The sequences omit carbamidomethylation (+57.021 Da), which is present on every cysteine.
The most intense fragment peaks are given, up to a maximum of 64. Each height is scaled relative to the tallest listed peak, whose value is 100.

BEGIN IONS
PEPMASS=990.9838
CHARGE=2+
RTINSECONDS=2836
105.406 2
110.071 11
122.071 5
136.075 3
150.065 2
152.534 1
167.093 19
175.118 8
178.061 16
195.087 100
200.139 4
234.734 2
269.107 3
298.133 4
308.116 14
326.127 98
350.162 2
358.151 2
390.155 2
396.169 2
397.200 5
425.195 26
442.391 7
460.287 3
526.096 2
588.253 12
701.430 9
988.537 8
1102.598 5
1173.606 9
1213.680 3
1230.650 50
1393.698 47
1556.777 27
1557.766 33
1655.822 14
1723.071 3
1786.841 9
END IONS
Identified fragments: 175.12 -> y1 +R, 460.29 -> y4 +TAI, 701.43 -> y6 +LQ, 988.54 -> y9 +SAE, 1102.60 -> y10 +N, 1173.61 -> y11 +A, 1230.65 -> y12 +G, 1393.70 -> y13 +Y, 1556.78 -> y14 +Y, 1655.82 -> y15 +V, 195.09 -> b2 +GH, 326.13 -> b3 +M, 425.20 -> b4 +V, 588.25 -> b5 +Y, 308.12 -> b3-H2O, 167.09 -> a2, 298.13 -> a3, 397.20 -> a4, 269.11 -> int(HM), 110.07 -> Imm-H, 136.08 -> Imm-Y
Peptide call: GHMVYYGANSAELQTAIR
Confidence: 0.99
Modifications: none
Formula: C86H133N25O27S
Cleavages seen: 11 of 17
Order not shown by the fragments: G1-H2, S10-E12, L13-Q14, T15-I17

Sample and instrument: The digesting enzyme was trypsin. The mass spectrometer used for acquisition was Q Exactive.